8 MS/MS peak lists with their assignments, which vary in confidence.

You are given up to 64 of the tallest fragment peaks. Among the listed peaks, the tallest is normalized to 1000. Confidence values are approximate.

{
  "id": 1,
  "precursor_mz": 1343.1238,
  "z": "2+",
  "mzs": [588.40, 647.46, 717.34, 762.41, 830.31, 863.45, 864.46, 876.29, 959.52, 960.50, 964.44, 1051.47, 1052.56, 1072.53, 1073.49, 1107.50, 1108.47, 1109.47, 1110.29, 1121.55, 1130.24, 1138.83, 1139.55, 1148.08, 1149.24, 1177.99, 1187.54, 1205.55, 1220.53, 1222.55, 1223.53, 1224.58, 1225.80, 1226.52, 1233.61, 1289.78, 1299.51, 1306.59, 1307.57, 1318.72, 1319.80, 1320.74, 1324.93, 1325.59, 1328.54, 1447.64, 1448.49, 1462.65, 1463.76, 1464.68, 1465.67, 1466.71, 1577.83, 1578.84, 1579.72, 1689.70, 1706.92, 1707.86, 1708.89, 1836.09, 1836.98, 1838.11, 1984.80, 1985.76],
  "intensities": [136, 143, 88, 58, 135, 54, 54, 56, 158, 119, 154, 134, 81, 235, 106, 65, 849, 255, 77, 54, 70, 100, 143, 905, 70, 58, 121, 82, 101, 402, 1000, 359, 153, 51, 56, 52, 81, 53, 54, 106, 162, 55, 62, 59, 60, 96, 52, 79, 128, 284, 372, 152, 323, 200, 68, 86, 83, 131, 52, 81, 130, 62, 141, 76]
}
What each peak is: no assignments
Possible peptides: none found

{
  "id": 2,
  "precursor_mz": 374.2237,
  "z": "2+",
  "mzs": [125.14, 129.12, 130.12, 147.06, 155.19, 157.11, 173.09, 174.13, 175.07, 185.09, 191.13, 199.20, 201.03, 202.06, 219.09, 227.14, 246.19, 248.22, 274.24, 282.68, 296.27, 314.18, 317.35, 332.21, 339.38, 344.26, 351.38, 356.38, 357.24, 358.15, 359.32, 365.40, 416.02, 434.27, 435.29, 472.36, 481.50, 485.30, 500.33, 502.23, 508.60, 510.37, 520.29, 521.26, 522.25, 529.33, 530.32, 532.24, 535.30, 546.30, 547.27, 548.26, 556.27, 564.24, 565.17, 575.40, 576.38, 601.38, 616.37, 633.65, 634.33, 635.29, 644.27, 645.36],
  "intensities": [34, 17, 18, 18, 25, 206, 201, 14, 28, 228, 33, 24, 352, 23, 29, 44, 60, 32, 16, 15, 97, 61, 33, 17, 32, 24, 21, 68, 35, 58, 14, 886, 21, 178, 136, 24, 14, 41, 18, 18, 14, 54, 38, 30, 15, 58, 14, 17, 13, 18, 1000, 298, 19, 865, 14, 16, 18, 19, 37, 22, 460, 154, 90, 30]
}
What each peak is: no assignments
Possible peptides: no confident match

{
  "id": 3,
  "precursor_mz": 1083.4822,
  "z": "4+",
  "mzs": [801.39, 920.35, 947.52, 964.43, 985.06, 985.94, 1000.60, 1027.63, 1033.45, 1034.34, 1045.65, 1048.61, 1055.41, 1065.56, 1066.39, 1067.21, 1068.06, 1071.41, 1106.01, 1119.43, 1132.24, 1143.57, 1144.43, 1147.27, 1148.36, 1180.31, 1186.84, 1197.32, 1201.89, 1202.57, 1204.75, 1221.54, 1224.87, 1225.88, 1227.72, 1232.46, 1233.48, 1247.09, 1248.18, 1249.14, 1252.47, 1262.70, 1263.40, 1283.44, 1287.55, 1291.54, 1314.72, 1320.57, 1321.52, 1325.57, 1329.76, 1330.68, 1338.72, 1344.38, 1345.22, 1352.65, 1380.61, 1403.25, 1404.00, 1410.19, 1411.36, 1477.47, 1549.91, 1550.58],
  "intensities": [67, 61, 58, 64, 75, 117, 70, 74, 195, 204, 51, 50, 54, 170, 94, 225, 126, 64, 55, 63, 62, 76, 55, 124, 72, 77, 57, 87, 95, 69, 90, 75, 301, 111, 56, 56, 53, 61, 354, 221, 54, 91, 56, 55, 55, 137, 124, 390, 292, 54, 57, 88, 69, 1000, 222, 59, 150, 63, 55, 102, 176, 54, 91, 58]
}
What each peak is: no assignments
Possible peptides: none found

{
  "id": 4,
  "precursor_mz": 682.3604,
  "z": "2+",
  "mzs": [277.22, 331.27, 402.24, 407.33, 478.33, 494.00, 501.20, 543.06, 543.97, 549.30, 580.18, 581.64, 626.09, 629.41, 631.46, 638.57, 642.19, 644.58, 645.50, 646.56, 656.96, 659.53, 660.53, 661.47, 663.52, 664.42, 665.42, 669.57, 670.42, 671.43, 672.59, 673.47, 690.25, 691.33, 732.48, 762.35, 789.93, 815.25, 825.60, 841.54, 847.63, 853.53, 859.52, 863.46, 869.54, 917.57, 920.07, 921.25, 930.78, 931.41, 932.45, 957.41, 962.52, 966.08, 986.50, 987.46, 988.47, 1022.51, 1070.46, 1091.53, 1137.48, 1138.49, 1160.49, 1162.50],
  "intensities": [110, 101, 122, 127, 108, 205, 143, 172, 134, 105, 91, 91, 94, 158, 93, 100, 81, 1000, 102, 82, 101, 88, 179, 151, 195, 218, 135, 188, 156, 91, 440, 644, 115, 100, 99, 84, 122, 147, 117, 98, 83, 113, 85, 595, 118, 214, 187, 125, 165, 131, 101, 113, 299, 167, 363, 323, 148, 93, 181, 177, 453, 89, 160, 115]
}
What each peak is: no assignments
Possible peptides: no peptide assigned

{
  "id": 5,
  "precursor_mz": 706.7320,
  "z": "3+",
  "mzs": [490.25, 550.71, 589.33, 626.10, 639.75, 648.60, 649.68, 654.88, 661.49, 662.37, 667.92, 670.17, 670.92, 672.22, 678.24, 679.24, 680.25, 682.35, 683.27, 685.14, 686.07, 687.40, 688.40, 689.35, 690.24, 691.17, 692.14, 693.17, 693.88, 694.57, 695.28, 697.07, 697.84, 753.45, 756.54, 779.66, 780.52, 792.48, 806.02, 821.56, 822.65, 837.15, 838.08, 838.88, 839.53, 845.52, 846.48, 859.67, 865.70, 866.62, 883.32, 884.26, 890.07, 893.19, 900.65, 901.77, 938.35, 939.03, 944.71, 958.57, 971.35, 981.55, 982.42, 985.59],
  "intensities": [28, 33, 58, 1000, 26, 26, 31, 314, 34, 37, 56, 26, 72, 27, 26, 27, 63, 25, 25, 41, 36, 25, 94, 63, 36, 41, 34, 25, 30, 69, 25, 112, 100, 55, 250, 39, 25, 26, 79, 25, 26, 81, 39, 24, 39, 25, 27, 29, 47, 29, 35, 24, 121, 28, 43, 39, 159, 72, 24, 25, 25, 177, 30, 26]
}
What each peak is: no assignments
Possible peptides: no confident match

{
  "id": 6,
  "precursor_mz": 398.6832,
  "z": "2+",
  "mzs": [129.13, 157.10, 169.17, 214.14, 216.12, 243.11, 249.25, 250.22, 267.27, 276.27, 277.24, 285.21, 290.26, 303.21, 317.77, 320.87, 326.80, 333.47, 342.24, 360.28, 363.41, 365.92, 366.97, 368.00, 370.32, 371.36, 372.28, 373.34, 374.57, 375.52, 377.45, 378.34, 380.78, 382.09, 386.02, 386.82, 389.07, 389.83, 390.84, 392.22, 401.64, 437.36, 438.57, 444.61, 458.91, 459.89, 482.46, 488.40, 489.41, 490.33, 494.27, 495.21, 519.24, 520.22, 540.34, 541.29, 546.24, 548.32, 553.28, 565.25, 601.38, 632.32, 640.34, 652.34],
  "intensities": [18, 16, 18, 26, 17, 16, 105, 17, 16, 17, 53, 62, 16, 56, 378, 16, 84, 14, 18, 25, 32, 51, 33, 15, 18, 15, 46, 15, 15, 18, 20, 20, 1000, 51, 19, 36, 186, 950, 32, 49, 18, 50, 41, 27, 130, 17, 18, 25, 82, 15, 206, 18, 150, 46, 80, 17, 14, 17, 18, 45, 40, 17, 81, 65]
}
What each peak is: b3-H2O at 214.14 | b4-H2O at 285.21 | b4 at 303.21 | y6-H2O(2+) at 317.77 | y6(2+) at 326.80 | b5 at 360.28 | p-H2O(2+) at 389.83 | y3 at 437.36 | b6-H2O at 489.41 | b6-H2O isotope at 490.33 | y4 at 494.27 | y4 isotope at 495.21 | y5 at 565.25 | y6 at 652.34
Possible peptides:
- GSSAGFDR 0.95
Explained intensity: 43%; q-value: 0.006; Order taken from the database: G1-S2, F6-R8

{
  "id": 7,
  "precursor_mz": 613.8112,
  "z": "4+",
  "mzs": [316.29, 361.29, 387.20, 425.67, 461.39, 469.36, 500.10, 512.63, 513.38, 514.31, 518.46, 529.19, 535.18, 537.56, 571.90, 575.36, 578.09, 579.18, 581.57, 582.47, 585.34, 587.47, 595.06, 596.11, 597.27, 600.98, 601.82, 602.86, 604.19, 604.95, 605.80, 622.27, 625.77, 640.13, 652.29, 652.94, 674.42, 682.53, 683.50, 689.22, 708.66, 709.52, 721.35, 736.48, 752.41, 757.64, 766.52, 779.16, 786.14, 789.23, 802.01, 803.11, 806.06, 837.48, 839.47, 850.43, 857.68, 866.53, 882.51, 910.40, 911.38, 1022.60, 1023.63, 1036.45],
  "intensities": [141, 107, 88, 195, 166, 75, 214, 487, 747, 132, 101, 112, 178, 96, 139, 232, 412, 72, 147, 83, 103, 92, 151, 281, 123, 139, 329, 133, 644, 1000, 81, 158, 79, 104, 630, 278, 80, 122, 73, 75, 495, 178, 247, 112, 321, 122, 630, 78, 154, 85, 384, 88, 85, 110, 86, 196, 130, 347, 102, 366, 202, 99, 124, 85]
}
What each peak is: no assignments
Possible peptides: not identified

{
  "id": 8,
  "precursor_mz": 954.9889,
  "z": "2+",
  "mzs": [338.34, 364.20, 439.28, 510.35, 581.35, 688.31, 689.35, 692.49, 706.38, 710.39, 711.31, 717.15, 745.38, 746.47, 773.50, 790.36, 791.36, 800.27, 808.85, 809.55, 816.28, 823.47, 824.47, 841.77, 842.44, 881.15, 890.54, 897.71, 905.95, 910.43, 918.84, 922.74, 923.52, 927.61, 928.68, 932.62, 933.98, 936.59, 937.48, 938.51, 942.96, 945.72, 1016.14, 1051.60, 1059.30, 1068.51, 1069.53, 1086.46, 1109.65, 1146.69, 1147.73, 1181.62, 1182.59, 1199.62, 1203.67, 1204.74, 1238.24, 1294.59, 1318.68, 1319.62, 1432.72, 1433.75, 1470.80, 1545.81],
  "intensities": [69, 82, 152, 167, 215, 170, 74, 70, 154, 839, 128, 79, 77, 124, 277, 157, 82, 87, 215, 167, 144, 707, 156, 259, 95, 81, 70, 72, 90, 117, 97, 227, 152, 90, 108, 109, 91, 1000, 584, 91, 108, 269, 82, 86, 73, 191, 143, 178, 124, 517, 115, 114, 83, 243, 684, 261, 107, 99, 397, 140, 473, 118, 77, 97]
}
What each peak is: no assignments
Possible peptides: none found

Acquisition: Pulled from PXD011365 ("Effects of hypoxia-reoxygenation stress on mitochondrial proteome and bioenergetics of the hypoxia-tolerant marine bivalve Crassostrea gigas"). Sample source (organism): Magallana gigas. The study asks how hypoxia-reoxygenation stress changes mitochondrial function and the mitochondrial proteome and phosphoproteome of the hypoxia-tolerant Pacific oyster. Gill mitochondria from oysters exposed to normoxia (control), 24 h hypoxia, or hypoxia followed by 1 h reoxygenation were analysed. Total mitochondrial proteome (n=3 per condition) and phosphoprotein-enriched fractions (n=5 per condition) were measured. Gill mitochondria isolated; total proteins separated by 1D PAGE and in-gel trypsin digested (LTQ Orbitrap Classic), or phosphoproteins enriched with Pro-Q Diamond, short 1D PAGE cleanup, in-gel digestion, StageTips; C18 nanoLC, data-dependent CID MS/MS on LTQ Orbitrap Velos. Protein digestion was performed with trypsin. Fragments were measured at unit resolution, so match them within 0.5 m/z.